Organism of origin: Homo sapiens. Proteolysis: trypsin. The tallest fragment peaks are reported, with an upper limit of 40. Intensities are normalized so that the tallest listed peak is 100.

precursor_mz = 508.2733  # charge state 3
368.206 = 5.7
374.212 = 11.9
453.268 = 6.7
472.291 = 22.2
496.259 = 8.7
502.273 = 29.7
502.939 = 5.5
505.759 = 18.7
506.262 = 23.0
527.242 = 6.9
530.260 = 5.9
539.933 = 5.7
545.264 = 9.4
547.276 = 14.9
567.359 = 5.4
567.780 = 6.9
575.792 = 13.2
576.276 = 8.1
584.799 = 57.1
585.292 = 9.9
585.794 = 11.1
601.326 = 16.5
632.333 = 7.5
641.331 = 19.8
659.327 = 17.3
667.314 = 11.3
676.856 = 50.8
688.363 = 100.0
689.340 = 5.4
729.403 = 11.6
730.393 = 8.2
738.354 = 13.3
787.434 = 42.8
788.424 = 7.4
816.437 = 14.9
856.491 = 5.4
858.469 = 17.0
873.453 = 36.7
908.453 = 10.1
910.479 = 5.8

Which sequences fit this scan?
GLAIGTHGSNIQQAR, 99%

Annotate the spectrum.
y3 at 374.21; y4 at 502.27; y9 2+ at 505.76; y9 2+ isotope at 506.26; y10-H2O 2+ at 547.28; y11-H2O 2+ at 575.79; y11-NH3 2+ at 576.28; y11 2+ at 584.80; y12-H2O 2+ at 632.33; y12 2+ at 641.33; y13 2+ at 676.86; y6 at 729.40; y7 at 816.44; y8 at 873.45; b10 at 908.45

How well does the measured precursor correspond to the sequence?
The calculated value is m/z 508.2743, and the resulting error is -2.0 ppm.